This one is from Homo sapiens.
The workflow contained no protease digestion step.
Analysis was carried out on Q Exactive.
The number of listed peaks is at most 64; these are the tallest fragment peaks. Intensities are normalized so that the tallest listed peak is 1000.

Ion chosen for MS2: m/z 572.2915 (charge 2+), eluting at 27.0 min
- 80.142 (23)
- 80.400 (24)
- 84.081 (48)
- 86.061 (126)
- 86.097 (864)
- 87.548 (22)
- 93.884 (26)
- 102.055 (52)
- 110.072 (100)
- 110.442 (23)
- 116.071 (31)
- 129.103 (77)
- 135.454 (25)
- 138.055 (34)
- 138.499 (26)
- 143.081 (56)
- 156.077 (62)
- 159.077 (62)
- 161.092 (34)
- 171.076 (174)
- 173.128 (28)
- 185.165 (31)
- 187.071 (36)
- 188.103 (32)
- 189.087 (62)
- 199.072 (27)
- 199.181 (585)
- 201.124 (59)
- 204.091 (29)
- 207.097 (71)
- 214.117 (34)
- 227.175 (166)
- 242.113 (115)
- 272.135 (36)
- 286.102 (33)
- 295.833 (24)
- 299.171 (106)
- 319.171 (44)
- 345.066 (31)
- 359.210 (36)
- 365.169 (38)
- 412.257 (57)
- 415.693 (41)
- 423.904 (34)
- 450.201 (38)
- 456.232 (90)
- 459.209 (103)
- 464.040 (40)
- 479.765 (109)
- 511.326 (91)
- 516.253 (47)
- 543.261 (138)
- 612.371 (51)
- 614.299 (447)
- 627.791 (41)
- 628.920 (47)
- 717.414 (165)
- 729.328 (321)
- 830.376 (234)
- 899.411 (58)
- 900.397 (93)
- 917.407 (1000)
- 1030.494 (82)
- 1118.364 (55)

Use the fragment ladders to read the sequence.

The precursor has m/z 572.2915 and charge 2+, which gives a neutral mass of 1142.568 Da.

y ions, from the C-terminus, starting at water plus a proton (19.018):
y(n) 319.171: +300.153 = a gap of unknown composition
y(n) 456.232: +137.061 = H
y(n) 543.261: +87.029 = S
y(n) 614.299: +71.038 = A
y(n) 729.328: +115.029 = D
y(n) 830.376: +101.048 = T
y(n) 917.407: +87.031 = S
y(n) 1030.494: +113.087 = L/I
Difference between MH+ and the last y ion: 113.08 = L/I

Partial sequence: LLSTDASH[300.153]. L is written for L/I.

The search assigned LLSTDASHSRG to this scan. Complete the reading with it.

- SRG: calculated 300.155, observed 300.153
Total: 1142.568 Da calculated, 1142.568 Da from the precursor.

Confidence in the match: 99%
Fragment matches: 319.171 -> y3, 456.232 -> y4, 543.261 -> y5, 272.135 -> y5 2+, 614.299 -> y6, 729.328 -> y7, 365.169 -> y7 2+, 830.376 -> y8, 415.693 -> y8 2+, 917.407 -> y9, 459.209 -> y9 2+, 1030.494 -> y10, 227.175 -> b2, 899.411 -> y9-H2O, 450.201 -> y9-H2O 2+, 199.181 -> a2, 159.077 -> AS internal, 161.092 -> ST-CO internal, 171.076 -> ST-H2O internal, 173.128 -> LS-CO internal, 187.071 -> DA internal, 189.087 -> ST internal, 201.124 -> LS internal, 86.097 -> immonium L/I, 110.072 -> immonium H